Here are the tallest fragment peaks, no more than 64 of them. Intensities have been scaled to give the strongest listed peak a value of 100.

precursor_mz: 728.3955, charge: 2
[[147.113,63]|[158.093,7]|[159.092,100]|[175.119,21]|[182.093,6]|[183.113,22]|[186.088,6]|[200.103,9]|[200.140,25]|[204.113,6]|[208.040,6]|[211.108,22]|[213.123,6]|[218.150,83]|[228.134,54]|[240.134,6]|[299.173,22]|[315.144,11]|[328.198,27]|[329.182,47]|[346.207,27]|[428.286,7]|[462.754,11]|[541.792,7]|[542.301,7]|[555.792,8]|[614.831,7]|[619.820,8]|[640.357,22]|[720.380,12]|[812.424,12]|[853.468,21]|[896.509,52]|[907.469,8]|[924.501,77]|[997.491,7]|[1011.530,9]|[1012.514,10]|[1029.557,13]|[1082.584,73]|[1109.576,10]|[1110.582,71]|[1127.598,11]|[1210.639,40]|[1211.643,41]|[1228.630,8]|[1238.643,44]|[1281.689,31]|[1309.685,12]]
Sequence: LNAQGRVNAWQAK
Reliability: 0.99
Other possibilities: none
Elemental formula: C63H102N22O18
Theoretical neutral mass: 1454.7742 Da
Error: +1.5 ppm
Backbone bonds with an ion: 9 of 12
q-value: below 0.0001
Protein match: Coagulation factor V (F5, F7DZ01)
Residues: 2145-2157
Observed mass: 1454.776 Da
Order taken from the database: L1-N2, G5-R6, V7-N8
Fragment assignments: 147.113 = y1; 158.093 = internal NA-28; 159.092 = imm. W; 186.088 = internal NA; 200.103 = internal AQ; 200.140 = a2; 211.108 = b2-17; 218.150 = y2; 228.134 = b2; 299.173 = b3; 315.144 = internal WQ; 328.198 = y3-18; 329.182 = y3-17; 346.207 = y3; 462.754 = b9^2+; 555.792 = b10^2+; 614.831 = y11^2+; 619.820 = b11^2+; 640.357 = b6; 853.468 = b8; 896.509 = a9; 907.469 = b9-17; 924.501 = b9; 1012.514 = y9-17; 1029.557 = y9; 1082.584 = a10; 1110.582 = b10; 1210.639 = a11; 1211.643 = y11-17; 1228.630 = y11; 1238.643 = b11; 1281.689 = a12; 1309.685 = b12

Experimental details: The sample under study is from Equus caballus. Cleaved with trypsin. Tandem mass spectra were obtained by HCD.